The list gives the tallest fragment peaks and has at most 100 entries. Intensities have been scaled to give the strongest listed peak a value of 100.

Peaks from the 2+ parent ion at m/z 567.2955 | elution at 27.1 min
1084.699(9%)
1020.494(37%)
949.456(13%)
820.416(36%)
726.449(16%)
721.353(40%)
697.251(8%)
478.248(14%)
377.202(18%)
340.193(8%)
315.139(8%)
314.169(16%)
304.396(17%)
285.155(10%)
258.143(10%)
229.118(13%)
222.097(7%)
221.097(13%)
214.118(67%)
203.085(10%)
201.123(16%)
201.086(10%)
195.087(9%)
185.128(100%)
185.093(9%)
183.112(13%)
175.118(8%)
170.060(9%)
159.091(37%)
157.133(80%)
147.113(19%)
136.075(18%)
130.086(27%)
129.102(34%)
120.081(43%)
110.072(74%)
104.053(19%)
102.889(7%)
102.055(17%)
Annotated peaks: 147.113 -> y1 +K, 377.202 -> y3 +TE, 478.248 -> y4 +T, 721.353 -> y6 +GW, 820.416 -> y7 +V, 949.456 -> y8 +E, 1020.494 -> y9 +A, 185.128 -> b2 +IA, 314.169 -> b3 +E, 129.102 -> y1-H2O, 130.086 -> y1-NH3, 258.143 -> y2-H2O, 157.133 -> a2, 201.086 -> int AE, 201.123 -> int EV-CO, 229.118 -> int EV, 102.055 -> imm(E), 159.091 -> imm(W)
Rank 1: IAEVGWTTEK, 0.99
PTMs: none
Molecular formula: C51H80N12O17
Theoretical neutral mass: 1132.5764 Da
Precursor mass error: +0.0 ppm
Intensity explained: 58%
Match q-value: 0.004

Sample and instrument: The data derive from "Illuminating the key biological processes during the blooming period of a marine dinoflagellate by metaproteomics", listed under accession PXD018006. The sample was taken from Prorocentrum donghaiense. Sample details: material: cells (field phytoplankton); setting: coastal sea, dinoflagellate bloom area; extract: tryptic peptides, high-pH reversed-phase fraction. The proteins had been digested by trypsin. The measurements used Q Exactive HF as the mass spectrometer and HCD for fragmentation.